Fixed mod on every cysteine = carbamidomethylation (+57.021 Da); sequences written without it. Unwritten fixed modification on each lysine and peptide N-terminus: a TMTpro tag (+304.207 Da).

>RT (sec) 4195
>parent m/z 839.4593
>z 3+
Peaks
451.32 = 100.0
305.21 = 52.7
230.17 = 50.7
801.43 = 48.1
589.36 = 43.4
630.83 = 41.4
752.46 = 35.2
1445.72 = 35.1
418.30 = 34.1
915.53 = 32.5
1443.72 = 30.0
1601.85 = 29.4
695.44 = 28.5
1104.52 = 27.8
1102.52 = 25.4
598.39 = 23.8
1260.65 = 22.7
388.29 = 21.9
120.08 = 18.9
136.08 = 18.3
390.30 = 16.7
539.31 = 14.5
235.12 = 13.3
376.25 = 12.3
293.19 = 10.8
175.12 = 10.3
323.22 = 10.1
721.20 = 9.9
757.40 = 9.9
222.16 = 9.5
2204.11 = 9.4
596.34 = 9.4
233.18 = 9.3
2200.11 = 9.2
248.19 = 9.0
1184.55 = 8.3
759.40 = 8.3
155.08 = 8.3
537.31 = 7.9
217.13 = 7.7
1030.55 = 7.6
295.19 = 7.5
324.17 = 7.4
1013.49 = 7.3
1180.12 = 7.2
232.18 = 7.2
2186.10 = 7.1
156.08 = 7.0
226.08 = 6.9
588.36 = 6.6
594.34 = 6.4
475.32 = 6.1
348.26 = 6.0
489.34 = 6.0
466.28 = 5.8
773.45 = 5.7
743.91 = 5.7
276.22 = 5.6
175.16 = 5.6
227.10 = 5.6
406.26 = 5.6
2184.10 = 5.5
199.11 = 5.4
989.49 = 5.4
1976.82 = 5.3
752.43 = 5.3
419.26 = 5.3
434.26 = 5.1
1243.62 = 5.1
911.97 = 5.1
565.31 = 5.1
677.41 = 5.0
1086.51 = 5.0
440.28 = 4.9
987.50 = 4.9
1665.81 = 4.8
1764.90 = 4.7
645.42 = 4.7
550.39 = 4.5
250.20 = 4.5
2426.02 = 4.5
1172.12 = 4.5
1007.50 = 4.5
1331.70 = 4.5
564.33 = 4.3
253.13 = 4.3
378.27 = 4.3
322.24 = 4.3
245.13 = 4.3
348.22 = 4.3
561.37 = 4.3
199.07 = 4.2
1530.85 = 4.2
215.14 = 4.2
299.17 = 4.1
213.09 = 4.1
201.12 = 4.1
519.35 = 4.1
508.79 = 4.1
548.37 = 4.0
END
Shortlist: {"LGNPSRSEDILDYGPFK": 0.99}
PTMs: only the fixed ones; Theoretical neutral mass: 2515.3568 Da; Precursor mass error: -0.3 ppm; Bond coverage: 12 of 16; Protein: Dolichyl-diphosphooligosaccharide--protein glycosyltransferase subunit 1 (Rpn1, P07153); Protein positions: 186-202; Taxon: Rattus norvegicus; Observed mass: 2515.356 Da
Peak annotations: imm F 120.08; imm Y 136.08; int. GP 155.08; int. PF-CO 217.13; int. PF 245.13; whole tag 305.21; y3++ 348.22; a1 390.30; b1 418.30; y1 451.32; b2 475.32; b7++ 508.79; a3 561.37; b3 589.36; y2 598.39; b9++ 630.83; y3 695.44; b11++ 743.91; y4 752.46; b5 773.45; b12++ 801.43; y5 915.53; y6 1030.55; b9-NH3 1243.62; b9 1260.65; b12 1601.85; b13 1764.90

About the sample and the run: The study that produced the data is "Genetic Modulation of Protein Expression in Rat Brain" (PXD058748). The sample under study is from Rattus norvegicus. Experimental condition: material: whole brain. Peptides were generated by digestion with trypsin. Tandem mass spectra were obtained on Orbitrap Fusion by means of HCD fragmentation.